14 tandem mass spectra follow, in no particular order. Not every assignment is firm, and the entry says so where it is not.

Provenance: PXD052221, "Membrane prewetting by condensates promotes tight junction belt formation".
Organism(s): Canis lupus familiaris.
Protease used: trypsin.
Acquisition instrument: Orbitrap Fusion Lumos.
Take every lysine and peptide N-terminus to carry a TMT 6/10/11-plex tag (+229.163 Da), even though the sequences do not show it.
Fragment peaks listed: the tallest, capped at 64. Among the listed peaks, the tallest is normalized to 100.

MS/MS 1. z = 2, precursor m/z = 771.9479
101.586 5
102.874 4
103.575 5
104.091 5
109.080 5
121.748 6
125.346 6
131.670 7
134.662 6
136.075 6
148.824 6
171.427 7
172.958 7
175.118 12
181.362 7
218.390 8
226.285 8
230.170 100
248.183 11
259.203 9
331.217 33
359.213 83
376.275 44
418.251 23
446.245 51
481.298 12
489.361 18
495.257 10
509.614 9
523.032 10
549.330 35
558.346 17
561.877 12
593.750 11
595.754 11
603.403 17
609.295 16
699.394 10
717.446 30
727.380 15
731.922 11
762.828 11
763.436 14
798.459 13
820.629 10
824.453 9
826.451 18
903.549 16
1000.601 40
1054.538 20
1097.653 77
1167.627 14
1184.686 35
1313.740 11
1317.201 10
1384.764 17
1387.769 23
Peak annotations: y1 at 376.275, y2 at 489.361, y3 at 603.403, y4 at 717.446, y6 at 903.549, y7 at 1000.601, y8 at 1097.653, y8 2+ at 549.330, y9 at 1184.686, b1 at 359.213, b2 at 446.245, b5 at 727.380, b6 at 826.451, b8 at 1054.538, b9 at 1167.627, a1 at 331.217, a2 at 418.251, a6 at 798.459, parent-NH3 2+ at 763.436, internal-PPSVN at 495.257, internal-PPSVNN at 609.295, whole tag at 230.170
Ranked matches:
- ESPPSVNNLK [99%]
Chemical formula: C62[13C]8H117N15[15N]2O21
Termini: one end was not made by the enzyme

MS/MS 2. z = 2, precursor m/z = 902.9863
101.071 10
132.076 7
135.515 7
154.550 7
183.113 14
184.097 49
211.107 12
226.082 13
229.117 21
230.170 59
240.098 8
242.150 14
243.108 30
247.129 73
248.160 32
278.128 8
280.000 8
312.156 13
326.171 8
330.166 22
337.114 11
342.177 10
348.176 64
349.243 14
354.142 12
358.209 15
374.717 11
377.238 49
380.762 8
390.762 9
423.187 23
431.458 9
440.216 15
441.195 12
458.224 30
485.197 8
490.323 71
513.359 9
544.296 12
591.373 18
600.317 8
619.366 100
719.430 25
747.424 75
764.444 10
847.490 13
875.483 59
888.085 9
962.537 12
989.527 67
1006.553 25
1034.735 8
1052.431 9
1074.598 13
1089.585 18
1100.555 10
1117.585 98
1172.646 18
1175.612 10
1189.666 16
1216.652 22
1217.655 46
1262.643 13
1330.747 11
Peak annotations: y3 at 348.176, b1 at 377.238, b2 at 490.323, b3 at 619.366, b4 at 747.424, b5 at 875.483, b6 at 989.527, y3-H2O at 330.166, a1 at 349.243, a3 at 591.373, a4 at 719.430, a5 at 847.490, immonium Q at 101.071, whole tag at 230.170
Ranked matches:
- FLEQQNAALRGELS [90%]
Chemical formula: C76[13C]4H130N21[15N]O25
Termini: one end was not made by the enzyme

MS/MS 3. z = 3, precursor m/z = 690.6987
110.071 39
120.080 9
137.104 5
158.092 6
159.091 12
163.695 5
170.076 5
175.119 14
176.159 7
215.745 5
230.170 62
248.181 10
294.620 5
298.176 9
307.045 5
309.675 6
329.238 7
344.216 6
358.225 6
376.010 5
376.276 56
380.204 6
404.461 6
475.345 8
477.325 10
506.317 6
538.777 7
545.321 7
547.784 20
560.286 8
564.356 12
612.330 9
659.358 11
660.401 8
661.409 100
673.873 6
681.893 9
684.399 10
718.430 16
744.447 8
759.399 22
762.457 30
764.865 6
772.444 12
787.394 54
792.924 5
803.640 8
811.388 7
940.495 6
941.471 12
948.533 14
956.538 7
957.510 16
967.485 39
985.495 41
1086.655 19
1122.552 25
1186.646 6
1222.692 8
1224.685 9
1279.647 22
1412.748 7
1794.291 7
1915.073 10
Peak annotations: y1 at 376.276, y2 at 477.325, y3 at 564.356, y4 at 661.409, y5 at 762.457, y6 at 948.533, y8 at 1186.646, b4 at 787.394, b6 at 985.495, b7 at 1122.552, y5-H2O at 744.447, y10-H2O at 1412.748, b6-H2O at 967.485, a3 at 612.330, a4 at 759.399, immonium H at 110.071, immonium F at 120.080, immonium W at 159.091, whole tag at 230.170
Ranked matches:
- EH[Oxidation]QFPTHWTPSTK [70%]

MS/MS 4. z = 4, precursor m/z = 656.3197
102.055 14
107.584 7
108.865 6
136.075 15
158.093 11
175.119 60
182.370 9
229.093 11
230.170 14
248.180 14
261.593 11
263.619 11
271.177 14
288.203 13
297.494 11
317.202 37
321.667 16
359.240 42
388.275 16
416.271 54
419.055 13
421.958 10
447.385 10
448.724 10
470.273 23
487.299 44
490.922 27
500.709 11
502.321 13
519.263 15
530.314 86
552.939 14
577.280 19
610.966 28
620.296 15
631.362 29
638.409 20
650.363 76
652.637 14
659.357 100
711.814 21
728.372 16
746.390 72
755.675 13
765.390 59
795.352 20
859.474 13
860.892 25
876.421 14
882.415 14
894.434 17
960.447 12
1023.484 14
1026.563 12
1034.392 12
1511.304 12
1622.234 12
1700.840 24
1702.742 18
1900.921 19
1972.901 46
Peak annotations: y1 at 175.119, y2 at 288.203, y3 at 359.240, y4 at 487.299, y5 at 650.363, y6 at 765.390, y7 at 894.434, y11 2+ at 711.814, b1 at 317.202, b2 at 416.271, b3 at 530.314, b4 at 659.357, b5 at 746.390, b6 at 859.474, b15 at 1972.901, y1-NH3 at 158.093, y2-NH3 at 271.177, y4-NH3 at 470.273, y7-H2O at 876.421, b5-H2O at 728.372, a2 at 388.275, a3 at 502.321, a4 at 631.362, internal-NN at 229.093, immonium E at 102.055, immonium Y at 136.075, whole tag at 230.170
Ranked matches:
- SVNESLNNLFITEEDYQALR plus a calcium ion in place of two protons (+37.947 Da), site not determined [90%]

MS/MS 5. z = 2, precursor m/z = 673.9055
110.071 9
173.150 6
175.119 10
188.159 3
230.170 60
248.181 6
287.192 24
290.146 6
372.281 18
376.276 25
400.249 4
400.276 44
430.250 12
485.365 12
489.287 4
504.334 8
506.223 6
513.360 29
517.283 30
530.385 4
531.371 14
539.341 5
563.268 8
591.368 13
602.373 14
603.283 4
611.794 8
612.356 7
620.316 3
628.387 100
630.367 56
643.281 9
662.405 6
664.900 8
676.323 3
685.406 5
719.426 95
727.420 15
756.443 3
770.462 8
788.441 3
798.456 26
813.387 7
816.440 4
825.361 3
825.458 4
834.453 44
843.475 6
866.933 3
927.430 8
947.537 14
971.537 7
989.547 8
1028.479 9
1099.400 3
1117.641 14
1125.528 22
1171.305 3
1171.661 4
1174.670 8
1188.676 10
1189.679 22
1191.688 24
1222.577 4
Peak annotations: y1 at 376.276, y2 at 504.334, y3 at 591.368, y4 at 662.405, y5 at 719.426, y6 at 834.453, y7 at 947.537, b1 at 287.192, b2 at 400.276, b3 at 513.360, b4 at 628.387, b5 at 685.406, b6 at 756.443, b7 at 843.475, b8 at 971.537, y6-H2O at 816.440, a2 at 372.281, a3 at 485.365, parent-H2O 2+ at 664.900, whole tag at 230.170
Ranked matches:
- GLLN[Deamidated]GASQK [99%]
Chemical formula: C53[13C]8H105N13[15N]2O18

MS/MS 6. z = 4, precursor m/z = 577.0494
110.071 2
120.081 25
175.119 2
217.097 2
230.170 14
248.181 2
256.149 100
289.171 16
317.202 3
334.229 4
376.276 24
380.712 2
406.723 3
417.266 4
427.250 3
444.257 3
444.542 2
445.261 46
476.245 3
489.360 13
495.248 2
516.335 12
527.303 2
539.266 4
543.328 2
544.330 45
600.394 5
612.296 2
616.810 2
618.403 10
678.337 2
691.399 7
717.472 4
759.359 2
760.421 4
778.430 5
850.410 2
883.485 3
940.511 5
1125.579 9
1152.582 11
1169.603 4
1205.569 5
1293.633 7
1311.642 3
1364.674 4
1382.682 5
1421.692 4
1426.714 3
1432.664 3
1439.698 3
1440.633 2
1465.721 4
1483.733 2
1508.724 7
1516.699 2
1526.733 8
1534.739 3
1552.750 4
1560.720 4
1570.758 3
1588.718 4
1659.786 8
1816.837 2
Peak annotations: no ion series assigned
Ranked matches: unidentified

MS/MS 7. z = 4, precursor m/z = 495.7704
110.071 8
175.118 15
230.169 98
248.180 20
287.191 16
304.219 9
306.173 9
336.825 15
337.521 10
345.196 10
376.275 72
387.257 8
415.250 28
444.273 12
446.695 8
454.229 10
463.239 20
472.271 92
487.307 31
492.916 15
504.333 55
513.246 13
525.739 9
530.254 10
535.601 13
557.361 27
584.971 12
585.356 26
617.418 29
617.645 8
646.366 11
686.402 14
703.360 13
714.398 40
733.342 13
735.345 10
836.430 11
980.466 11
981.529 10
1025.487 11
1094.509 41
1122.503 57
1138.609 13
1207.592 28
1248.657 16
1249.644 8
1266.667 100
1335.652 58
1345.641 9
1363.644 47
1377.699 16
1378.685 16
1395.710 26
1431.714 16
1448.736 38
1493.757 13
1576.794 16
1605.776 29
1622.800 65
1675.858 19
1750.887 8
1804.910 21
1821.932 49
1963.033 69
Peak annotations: no ion series assigned
Ranked matches: unassigned

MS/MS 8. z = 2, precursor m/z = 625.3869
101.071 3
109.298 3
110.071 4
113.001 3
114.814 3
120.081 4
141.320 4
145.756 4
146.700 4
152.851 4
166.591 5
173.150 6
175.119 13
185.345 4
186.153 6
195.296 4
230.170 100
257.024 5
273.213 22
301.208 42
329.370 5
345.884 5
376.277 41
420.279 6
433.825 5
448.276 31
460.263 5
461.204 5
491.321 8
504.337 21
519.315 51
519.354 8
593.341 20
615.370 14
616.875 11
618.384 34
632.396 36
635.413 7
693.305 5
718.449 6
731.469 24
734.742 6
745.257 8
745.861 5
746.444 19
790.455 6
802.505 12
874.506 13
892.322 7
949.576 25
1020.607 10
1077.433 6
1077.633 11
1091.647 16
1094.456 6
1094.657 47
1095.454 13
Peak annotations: y1 at 376.277, y2 at 504.337, y3 at 632.396, y4 at 731.469, y5 at 802.505, y6 at 949.576, b1 at 301.208, b2 at 448.276, b3 at 519.315, b4 at 618.384, b5 at 746.444, b6 at 874.506, y3-NH3 at 615.370, a1 at 273.213, a2 at 420.279, a3 at 491.321, a5 at 718.449, parent-NH3 2+ at 616.875, immonium Q at 101.071, immonium F at 120.081, whole tag at 230.170
Ranked matches:
- AFAVQQK [99%]
Chemical formula: C52[13C]8H98N12[15N]2O14
Termini: one end was not made by the enzyme

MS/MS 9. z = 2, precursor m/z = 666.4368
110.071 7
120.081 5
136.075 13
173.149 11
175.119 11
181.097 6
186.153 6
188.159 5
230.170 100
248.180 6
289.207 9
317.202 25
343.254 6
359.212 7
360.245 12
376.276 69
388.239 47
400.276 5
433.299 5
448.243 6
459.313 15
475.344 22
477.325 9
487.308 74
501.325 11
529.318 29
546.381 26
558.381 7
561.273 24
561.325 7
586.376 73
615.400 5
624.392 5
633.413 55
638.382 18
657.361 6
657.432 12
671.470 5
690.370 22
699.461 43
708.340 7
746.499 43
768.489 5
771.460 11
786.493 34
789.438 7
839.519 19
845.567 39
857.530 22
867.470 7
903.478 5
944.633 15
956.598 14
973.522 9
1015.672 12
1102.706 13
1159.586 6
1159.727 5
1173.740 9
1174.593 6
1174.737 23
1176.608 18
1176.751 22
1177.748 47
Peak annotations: y1 at 376.276, y2 at 475.344, y3 at 546.381, y4 at 633.413, y5 at 746.499, y6 at 845.567, y7 at 944.633, y8 at 1015.672, b1 at 317.202, b2 at 388.239, b3 at 487.308, b4 at 586.376, b5 at 699.461, b6 at 786.493, b7 at 857.530, b8 at 956.598, y4-H2O at 615.400, b6-H2O at 768.489, b7-H2O at 839.519, a1 at 289.207, a2 at 360.245, a3 at 459.313, a4 at 558.381, a5 at 671.470, parent-H2O 2+ at 657.432, whole tag at 230.170
Ranked matches:
- SAVVLSAVK [99%]
Chemical formula: C55[13C]8H112N12[15N]2O16
Termini: one end was not made by the enzyme

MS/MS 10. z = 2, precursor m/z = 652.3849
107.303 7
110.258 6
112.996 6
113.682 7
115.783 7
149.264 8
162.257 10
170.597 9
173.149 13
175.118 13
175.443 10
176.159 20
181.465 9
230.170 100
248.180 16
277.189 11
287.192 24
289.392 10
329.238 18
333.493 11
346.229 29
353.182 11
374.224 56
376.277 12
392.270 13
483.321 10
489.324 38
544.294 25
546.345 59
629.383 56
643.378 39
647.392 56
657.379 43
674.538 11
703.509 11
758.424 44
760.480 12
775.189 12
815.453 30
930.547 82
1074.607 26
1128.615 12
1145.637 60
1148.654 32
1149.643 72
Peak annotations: y1 at 376.277, y2 at 489.324, y3 at 546.345, y4 at 647.392, y5 at 760.480, y7 at 930.547, b1 at 287.192, b2 at 374.224, b4 at 544.294, b5 at 657.379, b6 at 758.424, b7 at 815.453, y4-H2O at 629.383, a2 at 346.229, parent-H2O 2+ at 643.378, whole tag at 230.170
Ranked matches:
- GSP[Oxidation]GITGP[Oxidation]K [75%]

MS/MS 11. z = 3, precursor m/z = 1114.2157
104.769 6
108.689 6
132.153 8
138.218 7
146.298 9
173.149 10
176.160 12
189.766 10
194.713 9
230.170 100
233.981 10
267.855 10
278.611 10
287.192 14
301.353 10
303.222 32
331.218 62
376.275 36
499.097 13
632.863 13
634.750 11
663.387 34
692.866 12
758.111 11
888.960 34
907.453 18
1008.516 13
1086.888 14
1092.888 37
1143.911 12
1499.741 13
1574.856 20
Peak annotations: y1 at 376.275, y4 at 663.387, y6 at 907.453, y7 2+ at 632.863, y9 at 1574.856, y11 2+ at 888.960, b1 at 331.218, a1 at 303.222, whole tag at 230.170
Ranked matches:
- TP[Oxidation]GLGEMFQNQDSDYFKEDSAEK selected as M+1 [65%]
- TPGLGEM[Oxidation]FQNQDSDYFKEDSAEK selected as M+1 [25%]
The doubt is over which residue is modified.

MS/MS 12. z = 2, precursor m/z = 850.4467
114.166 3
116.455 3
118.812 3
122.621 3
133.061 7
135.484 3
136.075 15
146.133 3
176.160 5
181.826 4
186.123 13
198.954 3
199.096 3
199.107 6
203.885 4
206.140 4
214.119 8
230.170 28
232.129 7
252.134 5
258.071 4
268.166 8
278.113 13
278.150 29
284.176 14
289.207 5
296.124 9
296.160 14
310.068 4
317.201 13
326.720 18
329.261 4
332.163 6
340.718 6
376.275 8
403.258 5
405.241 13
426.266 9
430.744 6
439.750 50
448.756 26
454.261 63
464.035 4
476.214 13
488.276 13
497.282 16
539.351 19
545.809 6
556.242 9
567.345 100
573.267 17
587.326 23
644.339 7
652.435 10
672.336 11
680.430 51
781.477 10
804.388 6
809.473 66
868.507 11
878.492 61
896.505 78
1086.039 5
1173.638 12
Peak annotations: y1 at 133.061, y2 at 232.129, y7 at 804.388, b1 at 317.201, b2 at 454.261, b3 at 567.345, b4 at 680.430, b5 at 809.473, b6 at 896.505, b6 2+ at 448.756, b7 2+ at 497.282, b8 2+ at 545.809, y2-H2O at 214.119, b6-H2O at 878.492, b6-H2O 2+ at 439.750, b7-H2O 2+ at 488.276, b9-H2O at 1173.638, b9-H2O 2+ at 587.326, a1 at 289.207, a2 at 426.266, a3 at 539.351, a4 at 652.435, a5 at 781.477, a6 at 868.507, internal-PT at 199.107, internal-YN at 278.113, internal-PPT-H2O at 278.150, internal-PPT at 296.160, internal-PTYN at 476.214, internal-PPTYN at 573.267, internal-PPTYNV at 672.336, immonium Y at 136.075, whole tag at 230.170
Ranked matches:
- SHLIESPPTYNVN [99%]
Chemical formula: C73[13C]4H119N18[15N]O24
Termini: one end was not made by the enzyme

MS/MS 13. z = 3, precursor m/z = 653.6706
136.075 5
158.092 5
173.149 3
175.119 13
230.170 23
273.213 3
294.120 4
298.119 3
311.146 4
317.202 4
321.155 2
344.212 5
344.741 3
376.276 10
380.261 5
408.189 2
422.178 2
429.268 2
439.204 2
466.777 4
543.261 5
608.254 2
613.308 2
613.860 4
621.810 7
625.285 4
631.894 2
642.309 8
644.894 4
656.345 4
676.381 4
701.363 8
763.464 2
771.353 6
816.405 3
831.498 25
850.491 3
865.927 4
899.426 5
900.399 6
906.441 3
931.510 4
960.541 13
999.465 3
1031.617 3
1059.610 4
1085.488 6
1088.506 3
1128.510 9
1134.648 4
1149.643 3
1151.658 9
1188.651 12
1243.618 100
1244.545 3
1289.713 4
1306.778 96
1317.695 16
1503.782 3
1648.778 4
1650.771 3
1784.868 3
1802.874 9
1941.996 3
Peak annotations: y1 at 175.119, y4 at 642.309, y5 at 771.353, y6 at 900.399, y7 at 999.465, y8 at 1128.510, b3 at 831.498, b4 at 960.541, b5 at 1059.610, b6 at 1188.651, b7 at 1317.695, b8 at 1503.782, y1-NH3 at 158.092, y2-NH3 at 311.146, y3-NH3 at 439.204, y4-NH3 at 625.285, a5 at 1031.617, whole tag at 230.170
Ranked matches:
- KEDEVEEWQH[Oxidation]R [75%]

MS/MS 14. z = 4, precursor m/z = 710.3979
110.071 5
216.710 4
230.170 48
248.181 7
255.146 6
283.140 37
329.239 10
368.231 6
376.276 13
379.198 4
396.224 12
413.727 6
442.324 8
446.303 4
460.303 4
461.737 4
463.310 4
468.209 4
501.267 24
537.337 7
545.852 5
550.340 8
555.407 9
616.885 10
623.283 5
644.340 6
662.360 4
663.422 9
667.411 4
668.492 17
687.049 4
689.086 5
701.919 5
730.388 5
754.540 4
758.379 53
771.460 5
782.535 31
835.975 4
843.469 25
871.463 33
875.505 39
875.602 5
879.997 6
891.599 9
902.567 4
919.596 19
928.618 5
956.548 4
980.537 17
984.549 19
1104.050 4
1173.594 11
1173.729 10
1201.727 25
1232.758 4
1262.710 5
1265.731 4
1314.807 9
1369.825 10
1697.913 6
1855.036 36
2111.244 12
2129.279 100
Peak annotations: y1 at 376.276, y2 at 463.310, y3 at 550.340, y4 at 663.422, y6 at 875.505, y7 at 1232.758, y7 2+ at 616.885, y8 at 1369.825, y10 2+ at 771.460, y11 2+ at 835.975, y13 at 1855.036, b3 at 644.340, b4 at 758.379, b5 at 871.463, b6 at 984.549, a4 at 730.388, a5 at 843.469, a6 at 956.548, internal-PSETAH at 623.283, internal-TAHK at 667.411, immonium H at 110.071, whole tag at 230.170
Ranked matches:
- FNH[Oxidation]NLLPSETAHKPDLSSK [70%]